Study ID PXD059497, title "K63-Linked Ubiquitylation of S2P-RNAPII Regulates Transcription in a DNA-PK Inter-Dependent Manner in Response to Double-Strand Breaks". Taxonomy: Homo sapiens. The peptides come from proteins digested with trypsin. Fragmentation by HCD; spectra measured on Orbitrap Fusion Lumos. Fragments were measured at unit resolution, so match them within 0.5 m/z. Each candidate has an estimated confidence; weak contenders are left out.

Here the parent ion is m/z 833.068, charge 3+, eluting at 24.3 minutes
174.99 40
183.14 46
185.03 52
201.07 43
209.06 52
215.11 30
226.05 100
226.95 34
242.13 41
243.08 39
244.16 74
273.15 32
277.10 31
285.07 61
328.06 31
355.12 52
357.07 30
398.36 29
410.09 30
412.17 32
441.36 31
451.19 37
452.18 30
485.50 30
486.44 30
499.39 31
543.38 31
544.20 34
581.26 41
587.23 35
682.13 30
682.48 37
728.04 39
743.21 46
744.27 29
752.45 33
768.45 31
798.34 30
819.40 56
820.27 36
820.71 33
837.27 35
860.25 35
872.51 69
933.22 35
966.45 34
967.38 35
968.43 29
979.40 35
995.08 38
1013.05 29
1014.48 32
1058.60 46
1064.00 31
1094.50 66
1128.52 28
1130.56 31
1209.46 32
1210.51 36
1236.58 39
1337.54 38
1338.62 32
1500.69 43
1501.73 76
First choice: DKKVELFHYQDGAFHTEYNR
Probability: 99%
PTMs: none
Molecular formula: C113H161N31O34
Share of listed intensity explained: 25%
Bond coverage: 11 of 19
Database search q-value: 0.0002
Measured neutral mass: 2496.182 Da
Order not shown by the fragments: D1-K2, K3-L6, F7-H8, G12-A13, E17-N19
Ions assigned:
174.99 40 y1
183.14 46 ?
185.03 52 ?
201.07 43 ?
209.06 52 ?
215.11 30 ?
226.05 100 ?
226.95 34 ?
242.13 41 ?
243.08 39 ?
244.16 74 b2
273.15 32 ?
277.10 31 ?
285.07 61 ?
328.06 31 ?
355.12 52 ?
357.07 30 b6^2
398.36 29 ?
410.09 30 y6^2
412.17 32 ?
441.36 31 ?
451.19 37 ?
452.18 30 ?
485.50 30 ?
486.44 30 ?
499.39 31 b8^2
543.38 31 ?
544.20 34 ?
581.26 41 y4
587.23 35 ?
682.13 30 ?
682.48 37 y5
728.04 39 ?
743.21 46 ?
744.27 29 ?
752.45 33 ?
768.45 31 ?
798.34 30 ?
819.40 56 y6
820.27 36 y6 13C
820.71 33 ?
837.27 35 ?
860.25 35 ?
872.51 69 ?
933.22 35 ?
966.45 34 y7
967.38 35 ?
968.43 29 ?
979.40 35 ?
995.08 38 ?
1013.05 29 ?
1014.48 32 ?
1058.60 46 ?
1064.00 31 ?
1094.50 66 y9
1128.52 28 ?
1130.56 31 ?
1209.46 32 y10
1210.51 36 ?
1236.58 39 ?
1337.54 38 y11
1338.62 32 y11 13C
1500.69 43 y12
1501.73 76 ?